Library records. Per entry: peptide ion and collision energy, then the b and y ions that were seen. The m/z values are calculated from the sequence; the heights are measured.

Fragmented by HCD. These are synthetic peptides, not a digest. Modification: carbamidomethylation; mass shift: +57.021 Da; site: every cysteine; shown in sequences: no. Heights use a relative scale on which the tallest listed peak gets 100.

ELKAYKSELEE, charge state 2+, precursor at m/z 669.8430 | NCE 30
596.316(100%) b10²⁺
605.329(100%) b5
148.060(81%) y1
968.457(75%) y8
897.420(69%) y7
371.229(66%) b3
442.266(58%) b4
1062.583(58%) b9
243.134(52%) b2
734.357(51%) y6
277.103(45%) y2
949.499(40%) b8
733.424(34%) b6
531.795(25%) b9²⁺
390.187(22%) y3
1191.626(22%) b10
475.253(12%) b8²⁺
820.456(7%) b7

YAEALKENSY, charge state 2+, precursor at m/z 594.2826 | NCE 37
235.108(100%) b2
182.081(74%) y1
269.113(38%) y2
640.294(38%) y5
364.150(26%) b3
753.378(15%) y6
435.187(13%) b4
824.415(12%) y7
953.457(8%) y8
383.156(5%) y3
1024.495(5%) y9
805.409(4%) b7
477.232(3%) y8²⁺
919.452(3%) b8
512.199(2%) y4
548.271(2%) b5
1006.484(2%) b9

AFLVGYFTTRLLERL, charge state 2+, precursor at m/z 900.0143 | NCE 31
332.197(100%) b3
219.113(96%) b2
288.203(64%) y2
834.467(32%) b14²⁺
756.417(24%) b13²⁺
132.102(16%) y1
734.420(16%) y12²⁺
431.265(12%) b4
684.885(12%) y11²⁺
790.962(12%) y13²⁺
1511.826(12%) b13
417.246(8%) y3
488.287(8%) b5
530.330(8%) y4
643.414(8%) y5
651.350(8%) b6
864.496(8%) y14²⁺
1156.615(8%) b10
1368.763(8%) y11
1382.783(8%) b12
574.843(4%) y9²⁺
578.811(4%) b10²⁺
656.375(4%) y10²⁺
798.419(4%) b7

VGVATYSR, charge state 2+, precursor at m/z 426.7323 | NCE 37
597.299(100%) y5
753.389(81%) y7
526.262(49%) y4
157.097(34%) b2
175.119(27%) y1
696.367(20%) y6
425.214(16%) y3
256.166(10%) b3
262.151(9%) y2
678.346(3%) b7